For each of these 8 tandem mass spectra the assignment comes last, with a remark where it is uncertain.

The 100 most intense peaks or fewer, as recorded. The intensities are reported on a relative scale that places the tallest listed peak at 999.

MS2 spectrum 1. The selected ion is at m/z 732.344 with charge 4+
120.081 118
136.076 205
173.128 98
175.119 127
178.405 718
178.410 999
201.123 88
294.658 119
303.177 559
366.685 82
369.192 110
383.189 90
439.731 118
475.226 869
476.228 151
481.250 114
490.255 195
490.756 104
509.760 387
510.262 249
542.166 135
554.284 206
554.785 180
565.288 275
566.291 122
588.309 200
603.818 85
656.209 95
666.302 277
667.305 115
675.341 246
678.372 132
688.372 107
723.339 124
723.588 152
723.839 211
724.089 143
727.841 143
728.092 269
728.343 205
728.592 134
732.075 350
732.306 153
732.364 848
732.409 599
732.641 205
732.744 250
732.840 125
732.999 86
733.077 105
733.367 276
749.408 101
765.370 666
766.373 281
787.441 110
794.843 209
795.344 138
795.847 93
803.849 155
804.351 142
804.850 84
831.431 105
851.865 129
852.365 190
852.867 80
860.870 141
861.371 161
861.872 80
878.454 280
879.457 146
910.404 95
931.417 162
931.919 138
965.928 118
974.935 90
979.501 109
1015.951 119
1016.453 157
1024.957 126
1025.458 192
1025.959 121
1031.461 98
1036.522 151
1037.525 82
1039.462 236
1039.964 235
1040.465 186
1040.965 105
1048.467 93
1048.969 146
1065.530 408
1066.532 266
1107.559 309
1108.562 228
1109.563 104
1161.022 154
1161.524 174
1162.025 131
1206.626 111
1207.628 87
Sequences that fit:
- MN[Deamidated]LHQVLTGAVNP[Oxidation]GDHC[Carbamidomethyl]FSVGSIGDQR (low, 45%)
- M[Oxidation]NLHQVLTGAVN[Deamidated]PGDHC[Carbamidomethyl]FSVGSIGDQR (very low, 15%)
- M[Oxidation]N[Deamidated]LHQVLTGAVNPGDHC[Carbamidomethyl]FSVGSIGDQR (very low, 10%)
- M[Oxidation]NLHQ[Deamidated]VLTGAVNPGDHC[Carbamidomethyl]FSVGSIGDQR (very low, 10%)
These differ only in where the modification sits.
Source protein: DmX-like protein 1 (DMXL1, Q9Y485); Observed mass: 2925.347 Da
Assignments, assuming the first: 120.081: F immonium, 175.119: y1+, 294.658: y5++, 303.177: y2+, 366.685: y7++, 475.226: y4+, 476.228: y4+ isotope, 588.309: y5+, 675.341: y6+, 727.841: precursor-H2O++++, 728.092: precursor-NH3++++, 728.343: precursor-NH3++++ isotope, 728.592: precursor-NH3++++ 2nd isotope, 831.431: y8+, 931.417: b17++, 931.919: b17++ isotope, 1039.462: b19-H2O++, 1039.964: b19-H2O++ isotope, 1040.465: b19-H2O++ 2nd isotope, 1040.965: b19-H2O++ 3rd isotope, 1048.467: b19++, 1048.969: b19++ isotope, 1065.530: y10+, 1066.532: y10+ isotope, 1161.022: b22-H2O++, 1161.524: b22-H2O++ isotope, 1162.025: b22-H2O++ 2nd isotope

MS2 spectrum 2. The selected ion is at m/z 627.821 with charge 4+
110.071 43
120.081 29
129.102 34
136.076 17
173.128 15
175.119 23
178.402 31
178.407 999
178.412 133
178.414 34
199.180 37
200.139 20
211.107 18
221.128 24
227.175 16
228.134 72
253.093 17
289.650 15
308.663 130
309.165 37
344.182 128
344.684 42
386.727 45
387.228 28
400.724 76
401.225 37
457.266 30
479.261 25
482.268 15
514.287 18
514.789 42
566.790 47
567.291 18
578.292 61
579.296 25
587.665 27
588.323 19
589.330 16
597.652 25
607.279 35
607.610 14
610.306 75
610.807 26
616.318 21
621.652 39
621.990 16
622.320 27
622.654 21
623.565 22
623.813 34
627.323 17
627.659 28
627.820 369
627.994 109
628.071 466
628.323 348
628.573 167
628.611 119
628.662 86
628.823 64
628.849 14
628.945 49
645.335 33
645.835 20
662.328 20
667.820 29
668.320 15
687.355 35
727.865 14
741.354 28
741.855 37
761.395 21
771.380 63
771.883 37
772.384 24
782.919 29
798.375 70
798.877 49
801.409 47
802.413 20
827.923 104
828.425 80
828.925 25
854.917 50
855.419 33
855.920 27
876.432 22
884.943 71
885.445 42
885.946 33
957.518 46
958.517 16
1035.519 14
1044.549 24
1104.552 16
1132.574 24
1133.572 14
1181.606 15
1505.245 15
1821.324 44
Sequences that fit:
- HDILHAIINFDSPPHPDIQSNK (high, 99%)
Molecular formula: C112H170N32O34; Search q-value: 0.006; Source protein: DmX-like protein 1 (DMXL1, Q9Y485); Observed mass: 2507.255 Da; Specificity: one end was not made by the enzyme
Assignments: 110.071: H immonium, 120.081: F immonium, 129.102: y1-H2O+, 253.093: b2+, 308.663: b5++, 309.165: b5++ isotope, 344.182: b6++, 344.684: b6++ isotope, 400.724: b7++, 401.225: b7++ isotope, 457.266: b8++, 479.261: b4+, 514.287: b9++, 566.790: y10++, 567.291: y10++ isotope, 588.323: a5+, 610.306: y11++, 610.807: y11++ isotope, 616.318: b5+, 623.565: precursor-NH3++++, 623.813: precursor-NH3++++ isotope, 627.820: precursor++++, 628.071: precursor++++ isotope, 628.323: precursor++++ 2nd isotope, 628.573: precursor++++ 3rd isotope, 645.335: b11++, 645.835: b11++ isotope, 667.820: y12++, 668.320: y12++ isotope, 687.355: b6+, 741.354: y13++, 741.855: y13++ isotope, 798.375: y14++, 798.877: y14++ isotope, 801.409: y7+, 802.413: y7+ isotope, 854.917: y15++, 855.419: y15++ isotope, 855.920: y15++ 2nd isotope, 1035.519: y9+, 1132.574: y10+, 1133.572: y10+ isotope

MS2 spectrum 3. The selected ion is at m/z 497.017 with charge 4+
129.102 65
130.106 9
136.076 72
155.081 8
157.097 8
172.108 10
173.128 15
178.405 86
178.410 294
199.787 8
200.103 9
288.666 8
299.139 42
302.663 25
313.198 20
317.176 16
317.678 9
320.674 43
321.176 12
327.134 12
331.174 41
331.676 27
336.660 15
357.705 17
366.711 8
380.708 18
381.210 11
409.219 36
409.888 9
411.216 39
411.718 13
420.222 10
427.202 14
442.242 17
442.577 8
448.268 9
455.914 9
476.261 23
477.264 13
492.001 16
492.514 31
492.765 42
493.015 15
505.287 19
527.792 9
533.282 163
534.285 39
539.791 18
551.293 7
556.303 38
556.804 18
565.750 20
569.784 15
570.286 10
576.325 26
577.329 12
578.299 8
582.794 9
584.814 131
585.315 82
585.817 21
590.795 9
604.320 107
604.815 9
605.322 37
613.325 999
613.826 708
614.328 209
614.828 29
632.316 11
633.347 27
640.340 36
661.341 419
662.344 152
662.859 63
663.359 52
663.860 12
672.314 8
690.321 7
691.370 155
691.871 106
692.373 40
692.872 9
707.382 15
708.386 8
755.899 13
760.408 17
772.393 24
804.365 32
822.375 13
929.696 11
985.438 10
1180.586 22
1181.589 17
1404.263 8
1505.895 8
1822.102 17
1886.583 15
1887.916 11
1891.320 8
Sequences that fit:
- LAPNHLGGGAVVLGAESHASK (low, 40%)
Observed mass: 1984.039 Da
Assignments: 129.102: y1-H2O+, 130.106: y1-H2O+ isotope, 380.708: b8++, 381.210: b8++ isotope, 409.219: b9++, 442.242: y4+, 492.514: precursor-H2O++++, 492.765: precursor-NH3++++, 493.015: precursor-NH3++++ isotope, 505.287: a5+, 533.282: b5+, 534.285: b5+ isotope, 584.814: y12++, 585.315: y12++ isotope, 585.817: y12++ 2nd isotope, 604.320: y13-H2O++, 613.325: y13++, 613.826: y13++ isotope, 614.328: y13++ 2nd isotope, 614.828: y13++ 3rd isotope, 661.341: y15-H2O++, 760.408: b8+

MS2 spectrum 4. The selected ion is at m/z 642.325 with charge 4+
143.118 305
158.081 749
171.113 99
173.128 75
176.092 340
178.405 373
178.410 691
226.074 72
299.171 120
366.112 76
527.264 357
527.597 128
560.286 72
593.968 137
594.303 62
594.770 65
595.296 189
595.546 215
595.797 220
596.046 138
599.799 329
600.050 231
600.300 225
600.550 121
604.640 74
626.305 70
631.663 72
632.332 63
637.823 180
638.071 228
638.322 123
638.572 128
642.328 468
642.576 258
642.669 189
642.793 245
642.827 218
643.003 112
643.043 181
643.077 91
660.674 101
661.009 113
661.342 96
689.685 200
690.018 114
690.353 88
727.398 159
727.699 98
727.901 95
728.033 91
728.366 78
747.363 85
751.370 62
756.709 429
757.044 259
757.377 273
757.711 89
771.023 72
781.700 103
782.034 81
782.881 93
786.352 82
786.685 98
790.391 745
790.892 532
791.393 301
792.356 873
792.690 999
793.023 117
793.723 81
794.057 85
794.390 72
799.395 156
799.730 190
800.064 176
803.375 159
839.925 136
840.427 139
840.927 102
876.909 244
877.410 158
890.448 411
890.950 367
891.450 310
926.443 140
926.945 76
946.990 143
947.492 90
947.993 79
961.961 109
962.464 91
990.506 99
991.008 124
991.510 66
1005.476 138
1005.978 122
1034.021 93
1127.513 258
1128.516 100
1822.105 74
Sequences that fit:
- GLQSNSSITVPGRPVEVSC[Carbamidomethyl]AHTNR (high, 99%)
Molecular formula: C105H176N36O37S; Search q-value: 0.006; Source protein: DmX-like protein 1 (DMXL1, Q9Y485); Observed mass: 2565.271 Da; Specificity: one end was not made by the enzyme
Assignments: 143.118: a2+, 171.113: b2+, 299.171: b3+, 527.264: y4+, 560.286: y15+++, 593.968: y16+++, 594.303: y16+++ isotope, 599.799: y22++++, 600.050: y22++++ isotope, 600.300: y22++++ 2nd isotope, 600.550: y22++++ 3rd isotope, 626.305: y11-H2O++, 631.663: y17+++, 637.823: precursor-H2O++++, 638.071: precursor-NH3++++, 638.322: precursor-NH3++++ isotope, 638.572: precursor-NH3++++ 2nd isotope, 642.328: precursor++++, 642.576: precursor++++ isotope, 642.827: precursor++++ 2nd isotope, 643.077: precursor++++ 3rd isotope, 660.674: y18+++, 661.009: y18+++ isotope, 661.342: y18+++ 2nd isotope, 689.685: y19+++, 690.018: y19+++ isotope, 690.353: y19+++ 2nd isotope, 727.699: y20+++, 728.033: y20+++ isotope, 728.366: y20+++ 2nd isotope, 756.709: y21+++, 757.044: y21+++ isotope, 757.377: y21+++ 2nd isotope, 757.711: y21+++ 3rd isotope, 790.391: y14++, 790.892: y14++ isotope, 791.393: y14++ 2nd isotope, 799.395: y22+++, 799.730: y22+++ isotope, 800.064: y22+++ 2nd isotope, 839.925: y15++, 840.427: y15++ isotope, 840.927: y15++ 2nd isotope, 890.448: y16++, 890.950: y16++ isotope, 891.450: y16++ 2nd isotope, 946.990: y17++, 947.492: y17++ isotope, 947.993: y17++ 2nd isotope, 990.506: y18++, 991.008: y18++ isotope, 991.510: y18++ 2nd isotope, 1034.021: y19++

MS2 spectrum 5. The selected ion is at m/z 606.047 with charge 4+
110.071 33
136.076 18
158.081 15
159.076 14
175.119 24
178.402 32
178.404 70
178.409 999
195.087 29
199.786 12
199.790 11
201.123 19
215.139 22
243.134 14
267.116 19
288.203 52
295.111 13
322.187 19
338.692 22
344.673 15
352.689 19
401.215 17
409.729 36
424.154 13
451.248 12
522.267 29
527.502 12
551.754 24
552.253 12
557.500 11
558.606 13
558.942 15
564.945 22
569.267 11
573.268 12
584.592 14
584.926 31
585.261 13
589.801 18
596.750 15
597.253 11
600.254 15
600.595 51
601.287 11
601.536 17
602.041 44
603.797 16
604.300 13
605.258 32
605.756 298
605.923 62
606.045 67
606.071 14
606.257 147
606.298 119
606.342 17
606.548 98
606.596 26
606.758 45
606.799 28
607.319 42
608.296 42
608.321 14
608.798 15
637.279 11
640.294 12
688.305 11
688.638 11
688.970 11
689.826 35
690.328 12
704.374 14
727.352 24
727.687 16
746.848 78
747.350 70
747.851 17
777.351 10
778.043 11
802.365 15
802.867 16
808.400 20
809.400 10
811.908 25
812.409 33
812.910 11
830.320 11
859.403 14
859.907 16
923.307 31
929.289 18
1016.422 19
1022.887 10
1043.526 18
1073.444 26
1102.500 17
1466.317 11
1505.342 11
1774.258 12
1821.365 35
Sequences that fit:
- LEIHGGPPQNYIASHTAEESLSA (fairly high, 90%)
Molecular formula: C105H161N29O37; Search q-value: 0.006; Source protein: DmX-like protein 1 (DMXL1, Q9Y485); Observed mass: 2420.159 Da; Specificity: one end was not made by the enzyme
Assignments: 110.071: H immonium, 136.076: Y immonium, 159.076: y2-H2O+, 215.139: a2+, 243.134: b2+, 352.689: b7++, 401.215: b8++, 522.267: b10++, 551.754: y11++, 552.253: y11++ isotope, 603.797: b11++, 604.300: b11++ isotope, 606.045: precursor++++, 606.298: precursor++++ isotope, 606.548: precursor++++ 2nd isotope, 606.799: precursor++++ 3rd isotope, 608.296: y12++, 608.798: y12++ isotope, 689.826: y13++, 690.328: y13++ isotope, 704.374: b7+, 746.848: y14++, 747.350: y14++ isotope, 747.851: y14++ 2nd isotope, 778.043: b22+++, 802.365: y15-NH3++, 802.867: y15-NH3++ isotope, 859.403: y16++, 859.907: y16++ isotope, 1043.526: b10+, 1102.500: y11+

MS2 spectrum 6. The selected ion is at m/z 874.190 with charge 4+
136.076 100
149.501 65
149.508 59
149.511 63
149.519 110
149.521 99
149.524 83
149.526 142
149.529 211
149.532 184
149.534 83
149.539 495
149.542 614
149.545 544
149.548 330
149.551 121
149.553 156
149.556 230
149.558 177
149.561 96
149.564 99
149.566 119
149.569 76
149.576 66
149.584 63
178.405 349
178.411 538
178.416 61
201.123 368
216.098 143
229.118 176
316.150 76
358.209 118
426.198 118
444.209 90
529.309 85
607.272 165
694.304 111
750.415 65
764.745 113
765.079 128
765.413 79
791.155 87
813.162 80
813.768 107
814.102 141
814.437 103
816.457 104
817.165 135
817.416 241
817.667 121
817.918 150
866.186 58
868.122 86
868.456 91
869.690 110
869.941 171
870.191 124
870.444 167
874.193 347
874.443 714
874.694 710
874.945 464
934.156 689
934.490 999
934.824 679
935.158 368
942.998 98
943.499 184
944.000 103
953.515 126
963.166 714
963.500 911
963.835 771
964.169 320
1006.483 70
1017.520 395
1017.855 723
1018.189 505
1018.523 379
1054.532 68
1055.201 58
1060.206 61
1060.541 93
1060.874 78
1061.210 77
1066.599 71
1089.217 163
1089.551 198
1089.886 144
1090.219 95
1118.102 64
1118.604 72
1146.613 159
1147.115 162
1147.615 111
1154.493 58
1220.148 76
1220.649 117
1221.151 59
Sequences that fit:
- DLSQYSPTYFGPEHAQVLSGHLLHSSLPGLSR (fairly high, 90%)
Molecular formula: C157H237N43O48; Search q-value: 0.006; Source protein: DmX-like protein 1 (DMXL1, Q9Y485); Observed mass: 3492.731 Da; Specificity: one end was not made by the enzyme
Assignments: 136.076: Y immonium, 201.123: a2+, 229.118: b2+, 316.150: b3+, 358.209: y3-NH3+, 426.198: b4-H2O+, 444.209: b4+, 529.309: y5+, 607.272: b5+, 694.304: b6+, 764.745: y22+++, 765.079: y22+++ isotope, 765.413: y22+++ 2nd isotope, 813.768: y23+++, 814.102: y23+++ isotope, 814.437: y23+++ 2nd isotope, 816.457: y8+, 817.165: y30++++, 817.416: y30++++ isotope, 817.667: y30++++ 2nd isotope, 817.918: y30++++ 3rd isotope, 868.122: y24+++, 868.456: y24+++ isotope, 869.690: precursor-H2O++++, 869.941: precursor-NH3++++, 870.191: precursor-NH3++++ isotope, 870.444: precursor-NH3++++ 2nd isotope, 874.193: precursor++++, 874.443: precursor++++ isotope, 874.694: precursor++++ 2nd isotope, 874.945: precursor++++ 3rd isotope, 934.156: y26+++, 934.490: y26+++ isotope, 934.824: y26+++ 2nd isotope, 935.158: y26+++ 3rd isotope, 953.515: y9+, 963.166: y27+++, 963.500: y27+++ isotope, 963.835: y27+++ 2nd isotope, 964.169: y27+++ 3rd isotope, 1017.520: y28+++, 1017.855: y28+++ isotope, 1018.189: y28+++ 2nd isotope, 1018.523: y28+++ 3rd isotope, 1060.206: y29+++, 1060.541: y29+++ isotope, 1060.874: y29+++ 2nd isotope, 1061.210: y29+++ 3rd isotope, 1066.599: y10+, 1089.217: y30+++, 1089.551: y30+++ isotope, 1089.886: y30+++ 2nd isotope, 1090.219: y30+++ 3rd isotope, 1118.102: y21++, 1118.604: y21++ isotope, 1146.613: y22++, 1147.115: y22++ isotope, 1147.615: y22++ 2nd isotope, 1220.148: y23++, 1220.649: y23++ isotope, 1221.151: y23++ 2nd isotope

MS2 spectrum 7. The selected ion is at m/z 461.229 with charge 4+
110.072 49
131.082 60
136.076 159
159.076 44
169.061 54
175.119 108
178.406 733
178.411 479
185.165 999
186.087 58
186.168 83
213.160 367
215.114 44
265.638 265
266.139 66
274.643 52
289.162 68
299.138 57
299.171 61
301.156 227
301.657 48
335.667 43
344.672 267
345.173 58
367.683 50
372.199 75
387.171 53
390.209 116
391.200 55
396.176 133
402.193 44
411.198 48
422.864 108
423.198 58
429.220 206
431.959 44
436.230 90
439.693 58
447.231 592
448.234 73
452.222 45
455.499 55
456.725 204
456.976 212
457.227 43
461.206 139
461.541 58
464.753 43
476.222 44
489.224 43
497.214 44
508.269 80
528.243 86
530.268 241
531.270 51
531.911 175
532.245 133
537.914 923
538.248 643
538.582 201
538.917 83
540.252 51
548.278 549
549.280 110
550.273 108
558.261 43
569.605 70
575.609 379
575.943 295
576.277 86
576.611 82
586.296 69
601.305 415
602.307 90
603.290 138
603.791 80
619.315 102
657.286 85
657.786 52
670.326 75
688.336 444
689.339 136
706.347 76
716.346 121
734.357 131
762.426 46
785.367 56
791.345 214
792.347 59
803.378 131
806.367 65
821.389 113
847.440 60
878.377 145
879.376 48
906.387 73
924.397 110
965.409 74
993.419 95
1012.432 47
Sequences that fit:
- VLGQLHGGPSSCSATGTNR (high, 99%)
Molecular formula: C74H124N26O27S; Source protein: Protease 1 (P15636); Observed mass: 1840.887 Da
Assignments: 110.072: H immonium, 131.082: internal-SA-CO, 159.076: internal-SA, 175.119: y1+, 185.165: a2+, 186.087: internal-GQ, 186.168: a2+ isotope, 213.160: b2+, 215.114: y4-H2O++, 265.638: y5-H2O++, 266.139: y5-H2O++ isotope, 274.643: y5++, 289.162: y2+, 299.171: internal-LGQ, 301.156: y6-H2O++, 301.657: y6-H2O++ isotope, 344.672: y7-H2O++, 345.173: y7-H2O++ isotope, 372.199: y3-H2O+, 390.209: y3+, 396.176: y8-H2O++, 429.220: y4-H2O+, 436.230: internal-GQLH, 439.693: y9-H2O++, 447.231: y4+, 448.234: y4+ isotope, 456.725: precursor-H2O++++, 456.976: precursor-NH3++++, 457.227: precursor-NH3++++ isotope, 464.753: b10-H2O++, 508.269: b11-H2O++, 530.268: y5-H2O+, 531.270: y5-H2O+ isotope, 548.278: y5+, 549.280: y5+ isotope, 601.305: y6-H2O+, 602.307: y6-H2O+ isotope, 603.290: b13-H2O++, 603.791: b13-H2O++ isotope, 619.315: y6+, 657.286: y14-H2O++, 657.786: y14-H2O++ isotope, 688.336: y7-H2O+, 689.339: y7-H2O+ isotope, 706.347: y7+, 762.426: b8+, 791.345: y8-H2O+, 792.347: y8-H2O+ isotope, 806.367: y17-H2O++, 878.377: y9-H2O+, 879.376: y9-H2O+ isotope, 965.409: y10-H2O+

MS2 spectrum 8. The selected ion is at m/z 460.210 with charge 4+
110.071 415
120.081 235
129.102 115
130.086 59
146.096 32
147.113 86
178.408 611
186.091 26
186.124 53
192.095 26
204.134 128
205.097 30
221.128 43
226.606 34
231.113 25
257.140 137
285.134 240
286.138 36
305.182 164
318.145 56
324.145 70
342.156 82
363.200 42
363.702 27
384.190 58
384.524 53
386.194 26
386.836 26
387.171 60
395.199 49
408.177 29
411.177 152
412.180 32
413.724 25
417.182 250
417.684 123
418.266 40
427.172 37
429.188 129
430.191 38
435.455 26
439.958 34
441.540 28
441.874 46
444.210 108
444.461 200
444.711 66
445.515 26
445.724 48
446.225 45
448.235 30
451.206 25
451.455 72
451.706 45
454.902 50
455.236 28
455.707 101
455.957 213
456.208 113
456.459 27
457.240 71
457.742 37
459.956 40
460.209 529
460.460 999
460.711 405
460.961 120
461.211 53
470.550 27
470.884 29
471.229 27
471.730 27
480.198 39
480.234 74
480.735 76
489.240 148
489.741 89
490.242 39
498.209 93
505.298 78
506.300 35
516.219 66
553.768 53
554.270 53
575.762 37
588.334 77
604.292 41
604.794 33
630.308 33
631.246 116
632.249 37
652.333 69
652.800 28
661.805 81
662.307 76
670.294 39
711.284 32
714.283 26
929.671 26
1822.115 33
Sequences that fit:
- HFGSSDT[Dehydrated]FSTHM[Oxidation]SLTGK (fairly high, 85%)
Molecular formula: C79H116N22O27S; Source protein: DmX-like protein 1 (DMXL1, Q9Y485); Observed mass: 1836.811 Da
Assignments: 110.071: H immonium, 120.081: F immonium, 129.102: y1-H2O+, 130.086: y1-NH3+, 147.113: y1+, 186.124: y2-H2O+, 204.134: y2+, 205.097: internal-FG, 231.113: internal-T[Dehydrated]F, 257.140: a2+, 285.134: b2+, 286.138: b2+ isotope, 305.182: y3+, 318.145: internal-T[Dehydrated]FS, 324.145: b3-H2O+, 342.156: b3+, 363.200: y7-CH4SO++, 363.702: y7-CH4SO++ isotope, 386.194: y7-H2O++, 395.199: y7++, 411.177: b4-H2O+, 412.180: b4-H2O+ isotope, 413.724: y8-CH4SO++, 418.266: y4+, 429.188: b4+, 430.191: b4+ isotope, 441.540: y12+++, 444.210: precursor-CH4SO++++, 444.461: precursor-CH4SO++++ isotope, 444.711: precursor-CH4SO++++ 2nd isotope, 445.724: y8++, 446.225: y8++ isotope, 455.707: precursor-H2O++++, 455.957: precursor-NH3++++, 456.208: precursor-NH3++++ isotope, 456.459: precursor-NH3++++ 2nd isotope, 457.240: y9-CH4SO++, 457.742: y9-CH4SO++ isotope, 460.209: precursor++++, 460.460: precursor++++ isotope, 460.711: precursor++++ 2nd isotope, 460.961: precursor++++ 3rd isotope, 470.550: y13+++, 470.884: y13+++ isotope, 480.234: y9-H2O++, 480.735: y9-H2O++ isotope, 489.240: y9++, 489.741: y9++ isotope, 490.242: y9++ 2nd isotope, 498.209: b5-H2O+, 505.298: y5+, 506.300: y5+ isotope, 516.219: b5+, 553.768: y10-H2O++, 554.270: y10-H2O++ isotope, 588.334: y6-CH4SO+, 604.292: y11++, 604.794: y11++ isotope, 631.246: b6+, 632.249: b6+ isotope, 652.333: y6+, 652.800: y12-H2O++, 661.805: y12++, 662.307: y12++ isotope, 714.283: b7+

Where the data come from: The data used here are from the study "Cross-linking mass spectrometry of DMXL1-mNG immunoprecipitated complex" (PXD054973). The sample was sourced from Homo sapiens. Cross-linking mass spectrometry was used to capture protein interactions within the DMXL1 complex, which relates to V-ATPase. DMXL1 tagged with mNeonGreen was affinity-purified from U2OS cells and the immune complexes were cross-linked on beads with DSSO. Sample conditions: strain: U2OS; material: cells; genotype: DMXL1-mNeonGreen tagged; extract: anti-mNeonGreen immunoprecipitate, DSSO cross-linked peptides. The proteins were cleaved with trypsin. Peptides were fragmented with HCD and the spectra were recorded on Orbitrap Fusion Lumos.